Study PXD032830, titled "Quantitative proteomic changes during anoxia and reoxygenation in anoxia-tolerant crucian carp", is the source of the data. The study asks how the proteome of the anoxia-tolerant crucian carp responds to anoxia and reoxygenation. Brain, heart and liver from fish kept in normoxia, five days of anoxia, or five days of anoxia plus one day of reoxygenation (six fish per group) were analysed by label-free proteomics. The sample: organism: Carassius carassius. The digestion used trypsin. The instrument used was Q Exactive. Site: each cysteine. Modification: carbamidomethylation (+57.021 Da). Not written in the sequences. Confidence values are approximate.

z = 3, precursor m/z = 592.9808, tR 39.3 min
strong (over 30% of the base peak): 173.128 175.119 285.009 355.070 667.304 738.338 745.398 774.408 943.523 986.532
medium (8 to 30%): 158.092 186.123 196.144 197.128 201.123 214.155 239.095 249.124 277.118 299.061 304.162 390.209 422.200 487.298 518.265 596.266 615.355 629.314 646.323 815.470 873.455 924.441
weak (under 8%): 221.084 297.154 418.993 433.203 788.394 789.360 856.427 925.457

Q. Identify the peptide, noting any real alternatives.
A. TVFEEGKLQVQQGTGR
Probability correct: 99%

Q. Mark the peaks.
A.
* 173.128 = a2
* 745.398 = y7
* 986.532 = y9
* 175.119 = y1
* 873.455 = y8
* 646.323 = y6
* 201.123 = b2
* 390.209 = y4
* 518.265 = y5
* 158.092 = y1-NH3
* 856.427 = y8-NH3
Probably mixed in: KHEAIETDIAAYEER, 3+, precursor 592.29. Ions: y2 304.162, y3 433.203, y4 596.266, y5 667.304, y6 738.338, b8 924.441